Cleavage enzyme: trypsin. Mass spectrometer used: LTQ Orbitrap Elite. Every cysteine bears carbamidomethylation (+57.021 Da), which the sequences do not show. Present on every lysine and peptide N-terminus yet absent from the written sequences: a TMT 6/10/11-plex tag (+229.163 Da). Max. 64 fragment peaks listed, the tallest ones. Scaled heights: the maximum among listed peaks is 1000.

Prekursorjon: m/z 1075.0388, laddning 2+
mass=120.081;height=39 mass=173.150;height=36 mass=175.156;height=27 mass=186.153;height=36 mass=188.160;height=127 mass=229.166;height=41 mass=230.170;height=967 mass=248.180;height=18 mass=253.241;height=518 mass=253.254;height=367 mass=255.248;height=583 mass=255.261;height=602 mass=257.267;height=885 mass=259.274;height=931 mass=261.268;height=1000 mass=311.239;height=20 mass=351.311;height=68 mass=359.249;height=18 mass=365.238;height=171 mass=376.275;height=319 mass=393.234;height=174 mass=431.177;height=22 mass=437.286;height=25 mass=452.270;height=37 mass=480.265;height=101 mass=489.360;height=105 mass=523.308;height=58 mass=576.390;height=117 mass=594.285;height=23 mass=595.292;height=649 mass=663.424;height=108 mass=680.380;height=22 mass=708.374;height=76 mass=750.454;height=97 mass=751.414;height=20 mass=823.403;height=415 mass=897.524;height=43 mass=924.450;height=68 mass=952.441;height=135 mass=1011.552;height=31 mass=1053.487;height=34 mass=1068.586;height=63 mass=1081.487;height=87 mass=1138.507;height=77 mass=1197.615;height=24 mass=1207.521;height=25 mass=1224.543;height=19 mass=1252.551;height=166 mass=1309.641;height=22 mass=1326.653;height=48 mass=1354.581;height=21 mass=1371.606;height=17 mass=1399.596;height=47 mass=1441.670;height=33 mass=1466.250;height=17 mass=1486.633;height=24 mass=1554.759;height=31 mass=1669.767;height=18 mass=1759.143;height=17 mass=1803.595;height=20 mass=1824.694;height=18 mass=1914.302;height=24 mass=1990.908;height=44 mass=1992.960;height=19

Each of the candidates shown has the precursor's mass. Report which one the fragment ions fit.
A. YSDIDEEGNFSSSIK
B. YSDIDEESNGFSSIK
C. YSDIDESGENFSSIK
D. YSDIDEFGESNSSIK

A.

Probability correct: 0.99
Annotated peaks:
ion	m/z
y1	376.275
y2	489.360
y3	576.390
y4	663.424
y5	750.454
y6	897.524
y8	1068.586
y9	1197.615
b1	393.234
b2	480.265
b3	595.292
b4	708.374
b5	823.403
b6	952.441
b7	1081.487
b8	1138.507
b9	1252.551
b11	1486.633
y1-NH3	359.249
y10-NH3	1309.641
a1	365.238
a2	452.270
a4	680.380
a6	924.450
a7	1053.487
int. SDID	431.177
F immonium	120.081
tag ion	230.170